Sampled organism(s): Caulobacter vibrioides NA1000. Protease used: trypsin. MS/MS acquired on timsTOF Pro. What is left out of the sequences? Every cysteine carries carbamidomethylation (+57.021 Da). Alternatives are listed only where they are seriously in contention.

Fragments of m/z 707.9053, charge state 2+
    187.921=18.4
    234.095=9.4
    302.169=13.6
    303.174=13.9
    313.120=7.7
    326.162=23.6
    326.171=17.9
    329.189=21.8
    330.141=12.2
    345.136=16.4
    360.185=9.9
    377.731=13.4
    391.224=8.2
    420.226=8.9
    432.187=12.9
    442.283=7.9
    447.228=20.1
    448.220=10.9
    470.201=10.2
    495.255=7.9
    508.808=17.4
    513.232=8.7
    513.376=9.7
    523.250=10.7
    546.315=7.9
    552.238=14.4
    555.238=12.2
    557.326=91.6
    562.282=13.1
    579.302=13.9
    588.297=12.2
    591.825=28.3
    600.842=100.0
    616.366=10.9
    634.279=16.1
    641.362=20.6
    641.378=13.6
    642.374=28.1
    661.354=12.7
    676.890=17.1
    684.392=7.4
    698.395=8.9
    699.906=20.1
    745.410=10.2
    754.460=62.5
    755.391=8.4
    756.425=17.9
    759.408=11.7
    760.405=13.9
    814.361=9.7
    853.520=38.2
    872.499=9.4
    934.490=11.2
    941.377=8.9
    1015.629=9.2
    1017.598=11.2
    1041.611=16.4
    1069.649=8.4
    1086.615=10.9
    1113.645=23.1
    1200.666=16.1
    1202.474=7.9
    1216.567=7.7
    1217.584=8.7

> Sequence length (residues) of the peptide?
The peptide has 13 residues.

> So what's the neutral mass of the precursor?
Evaluating 2 × (m/z − 1.00728) gives 1413.796 Da.

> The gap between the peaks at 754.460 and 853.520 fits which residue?
Delta = 99.060; match: valine (V) (residue mass 99.068).

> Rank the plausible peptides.
TISPYVIQALGPR (very strong, 99%)

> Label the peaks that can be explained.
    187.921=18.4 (?)
    234.095=9.4 (?)
    302.169=13.6 (b(3))
    303.174=13.9 (?)
    313.120=7.7 (?)
    326.162=23.6 (?)
    326.171=17.9 (?)
    329.189=21.8 (y(3))
    330.141=12.2 (?)
    345.136=16.4 (?)
    360.185=9.9 (?)
    377.731=13.4 (y(7)(2+))
    391.224=8.2 (?)
    420.226=8.9 (?)
    432.187=12.9 (?)
    442.283=7.9 (y(4))
    447.228=20.1 (?)
    448.220=10.9 (?)
    470.201=10.2 (?)
    495.255=7.9 (?)
    508.808=17.4 (y(9)(2+))
    513.232=8.7 (?)
    513.376=9.7 (?)
    523.250=10.7 (?)
    546.315=7.9 (?)
    552.238=14.4 (?)
    555.238=12.2 (?)
    557.326=91.6 (y(10)(2+))
    562.282=13.1 (b(5))
    579.302=13.9 (?)
    588.297=12.2 (?)
    591.825=28.3 (y(11)-H2O(2+))
    600.842=100.0 (y(11)(2+))
    616.366=10.9 (?)
    634.279=16.1 (?)
    641.362=20.6 (?)
    641.378=13.6 (y(6))
    642.374=28.1 (?)
    661.354=12.7 (b(6))
    676.890=17.1 (?)
    684.392=7.4 (?)
    698.395=8.9 (?)
    699.906=20.1 (?)
    745.410=10.2 (?)
    754.460=62.5 (y(7))
    755.391=8.4 (?)
    756.425=17.9 (b(7)-H2O)
    759.408=11.7 (?)
    760.405=13.9 (?)
    814.361=9.7 (?)
    853.520=38.2 (y(8))
    872.499=9.4 (?)
    934.490=11.2 (?)
    941.377=8.9 (?)
    1015.629=9.2 (?)
    1017.598=11.2 (?)
    1041.611=16.4 (?)
    1069.649=8.4 (?)
    1086.615=10.9 (b(10))
    1113.645=23.1 (y(10))
    1200.666=16.1 (y(11))
    1202.474=7.9 (?)
    1216.567=7.7 (?)
    1217.584=8.7 (?)

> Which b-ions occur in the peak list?
b3, b5, b6 and b10.

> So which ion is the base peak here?
m/z 600.842 is due to y(11)(2+), that is, the last 11 residues (SPYVIQALGPR), charge 2+.

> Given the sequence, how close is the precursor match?
Error in ppm: -1.4 (calculated m/z 707.9063).

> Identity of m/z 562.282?
m/z: 562.282 | Ion: b(5) | Description: the first 5 residues (TISPY), charge 1+